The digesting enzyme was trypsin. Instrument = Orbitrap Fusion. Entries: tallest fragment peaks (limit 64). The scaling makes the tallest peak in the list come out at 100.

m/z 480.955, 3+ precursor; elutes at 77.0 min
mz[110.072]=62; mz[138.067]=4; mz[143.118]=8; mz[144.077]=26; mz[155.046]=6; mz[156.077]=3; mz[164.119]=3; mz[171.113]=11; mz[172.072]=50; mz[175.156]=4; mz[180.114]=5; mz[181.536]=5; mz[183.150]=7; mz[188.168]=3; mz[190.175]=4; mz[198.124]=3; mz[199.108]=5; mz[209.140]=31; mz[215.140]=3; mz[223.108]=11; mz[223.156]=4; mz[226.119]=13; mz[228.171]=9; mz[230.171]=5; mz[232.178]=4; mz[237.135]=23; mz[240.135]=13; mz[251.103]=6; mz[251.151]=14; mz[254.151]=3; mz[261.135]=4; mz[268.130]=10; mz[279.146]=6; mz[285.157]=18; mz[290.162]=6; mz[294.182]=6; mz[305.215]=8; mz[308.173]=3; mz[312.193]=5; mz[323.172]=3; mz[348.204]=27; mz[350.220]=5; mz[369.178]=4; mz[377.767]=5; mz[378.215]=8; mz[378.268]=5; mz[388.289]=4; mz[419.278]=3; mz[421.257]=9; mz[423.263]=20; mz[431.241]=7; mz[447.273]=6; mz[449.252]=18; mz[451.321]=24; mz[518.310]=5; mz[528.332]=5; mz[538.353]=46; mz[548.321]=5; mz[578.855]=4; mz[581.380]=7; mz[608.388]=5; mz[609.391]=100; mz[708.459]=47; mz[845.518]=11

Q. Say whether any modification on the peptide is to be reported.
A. Yes. On the peptide: a TMTpro tag on K11.

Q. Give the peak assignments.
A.
y1: 451.321
y2: 538.353
y3: 609.391
y4: 708.459
y5: 845.518
y5 2+: 423.263
y7 2+: 528.332
y8 2+: 578.855
b2: 172.072
b3: 285.157
b2-NH3: 155.046
b3-NH3: 268.130
b4-NH3: 369.178
a2: 144.077
internal GI-CO: 143.118
internal GI: 171.113
internal TP: 199.108
internal HV-CO: 209.140
internal IT: 215.140
internal LH-CO: 223.156
internal HV: 237.135
internal LH: 251.151
internal ITP-H2O: 294.182
internal HVA: 308.173
internal ITP: 312.193
internal PLH: 348.204
internal LHV: 350.220
internal LHVA: 421.257
internal PLHV: 447.273
internal TPLH: 449.252
internal PLHVA: 518.310
H immonium: 110.072
tag ion: 305.215

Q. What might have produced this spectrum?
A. NGITPLHVASK[+304.2071] - 99%

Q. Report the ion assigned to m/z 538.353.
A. The ion y2 gives the peak at m/z 538.353; it corresponds to the last 2 residues (SK), charge 1+.

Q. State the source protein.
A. Ankyrin-2 (Ank2, Q8C8R3), residues 265 to 275.

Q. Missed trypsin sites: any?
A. The peptide contains none.

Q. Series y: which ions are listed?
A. y1, y2, y3, y4, y5, y7 and y8.